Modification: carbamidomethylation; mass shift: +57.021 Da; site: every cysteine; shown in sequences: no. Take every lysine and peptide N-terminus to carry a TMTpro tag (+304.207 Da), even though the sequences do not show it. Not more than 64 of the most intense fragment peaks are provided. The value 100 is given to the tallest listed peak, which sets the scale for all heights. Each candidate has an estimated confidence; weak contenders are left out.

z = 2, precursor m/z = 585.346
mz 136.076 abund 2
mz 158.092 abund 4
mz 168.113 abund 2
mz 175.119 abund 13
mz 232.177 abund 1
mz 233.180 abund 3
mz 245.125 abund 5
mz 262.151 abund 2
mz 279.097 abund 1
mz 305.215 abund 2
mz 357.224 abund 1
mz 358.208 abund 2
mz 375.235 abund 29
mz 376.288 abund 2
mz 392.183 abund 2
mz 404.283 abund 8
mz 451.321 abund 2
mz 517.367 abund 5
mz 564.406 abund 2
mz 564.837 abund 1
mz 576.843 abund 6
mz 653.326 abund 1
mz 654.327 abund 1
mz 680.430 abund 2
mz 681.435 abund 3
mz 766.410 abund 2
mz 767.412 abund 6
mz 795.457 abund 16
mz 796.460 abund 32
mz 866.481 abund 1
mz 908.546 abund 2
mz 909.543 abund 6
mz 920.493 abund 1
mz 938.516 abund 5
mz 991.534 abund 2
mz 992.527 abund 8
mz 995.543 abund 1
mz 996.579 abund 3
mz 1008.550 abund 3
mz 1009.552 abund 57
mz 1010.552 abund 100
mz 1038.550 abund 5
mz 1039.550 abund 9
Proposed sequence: VLYDLSR
Certainty: confident, 99%
Modifications: only the fixed ones
Chemical formula: C47[13C]7H89N11[15N]2O15
Monoisotopic mass: 1168.6777 Da
Protein match: Serine/threonine-protein kinase mTOR (Mtor, Q9JLN9)
Protein positions: 520-526
Protein's organism: Mus musculus
Neutral mass: 1168.677 Da
Peptide ends: one end was not made by the enzyme
Residues the ladder does not order: none
Ions assigned: 375.235 (y3+), 795.457 (b4+), 175.119 (y1+), 404.283 (b1+), 245.125 (y2-NH3+), 517.367 (b2+), 158.092 (y1-NH3+), 305.215 (intact tag), 376.288 (a1+), 766.410 (y6+), 136.076 (Imm-Y), 680.430 (b3+), 358.208 (y3-NH3+), 908.546 (b5+), 392.183 (internal-LYD), 262.151 (y2+), 357.224 (y3-H2O+), 653.326 (y5+)

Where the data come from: The sample comes from Mus musculus. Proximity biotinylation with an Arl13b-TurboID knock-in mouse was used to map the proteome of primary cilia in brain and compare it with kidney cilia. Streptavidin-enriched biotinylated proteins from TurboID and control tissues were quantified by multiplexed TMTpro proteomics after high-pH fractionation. Experimental condition: extract: streptavidin-enriched biotinylated proteins; fraction: fraction 6. enzyme=trypsin. Ion dissociation was performed by HCD.